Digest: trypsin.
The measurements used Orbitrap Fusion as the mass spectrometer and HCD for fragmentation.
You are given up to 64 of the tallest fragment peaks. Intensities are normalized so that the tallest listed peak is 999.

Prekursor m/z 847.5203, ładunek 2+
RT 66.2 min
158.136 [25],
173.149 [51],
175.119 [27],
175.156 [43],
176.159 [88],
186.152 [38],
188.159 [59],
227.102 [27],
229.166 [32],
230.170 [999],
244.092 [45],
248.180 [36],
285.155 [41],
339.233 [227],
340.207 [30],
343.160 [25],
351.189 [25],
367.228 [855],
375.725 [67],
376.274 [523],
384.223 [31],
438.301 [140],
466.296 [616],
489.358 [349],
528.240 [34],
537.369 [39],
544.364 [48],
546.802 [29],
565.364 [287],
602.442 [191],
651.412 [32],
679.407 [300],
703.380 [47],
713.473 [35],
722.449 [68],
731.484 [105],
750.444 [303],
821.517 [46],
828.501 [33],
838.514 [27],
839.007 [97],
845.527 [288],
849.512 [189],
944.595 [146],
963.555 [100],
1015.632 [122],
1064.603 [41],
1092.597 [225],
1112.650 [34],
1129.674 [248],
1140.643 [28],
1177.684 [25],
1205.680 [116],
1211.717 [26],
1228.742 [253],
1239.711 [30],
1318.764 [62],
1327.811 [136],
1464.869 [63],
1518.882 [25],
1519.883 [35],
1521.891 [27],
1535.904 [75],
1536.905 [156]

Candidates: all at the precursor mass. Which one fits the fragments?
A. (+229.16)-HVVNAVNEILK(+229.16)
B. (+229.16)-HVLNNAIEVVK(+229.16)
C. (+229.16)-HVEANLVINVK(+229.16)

Candidate A.

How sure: 99%
Explained peaks:
m/z 230.170: tag ion
m/z 244.092: internal NE
m/z 285.155: internal VNA
m/z 339.233: a_1
m/z 343.160: internal VNE
m/z 367.228: b_1
m/z 375.725: b_5++
m/z 376.274: y_1
m/z 384.223: internal VVNA
m/z 438.301: a_2
m/z 466.296: b_2
m/z 489.358: y_2
m/z 537.369: a_3
m/z 546.802: b_8++
m/z 565.364: b_3
m/z 602.442: y_3
m/z 651.412: a_4
m/z 679.407: b_4
m/z 713.473: y_4-H2O
m/z 722.449: a_5
m/z 731.484: y_4
m/z 750.444: b_5
m/z 821.517: a_6
m/z 828.501: y_5-NH3
m/z 838.514: precursor-H2O++
m/z 839.007: precursor-NH3++
m/z 845.527: y_5
m/z 849.512: b_6
m/z 944.595: y_6
m/z 963.555: b_7
m/z 1015.632: y_7
m/z 1064.603: a_8
m/z 1092.597: b_8
m/z 1112.650: y_8-NH3
m/z 1129.674: y_8
m/z 1177.684: a_9
m/z 1205.680: b_9
m/z 1211.717: y_9-NH3
m/z 1228.742: y_9
m/z 1318.764: b_10
m/z 1327.811: y_10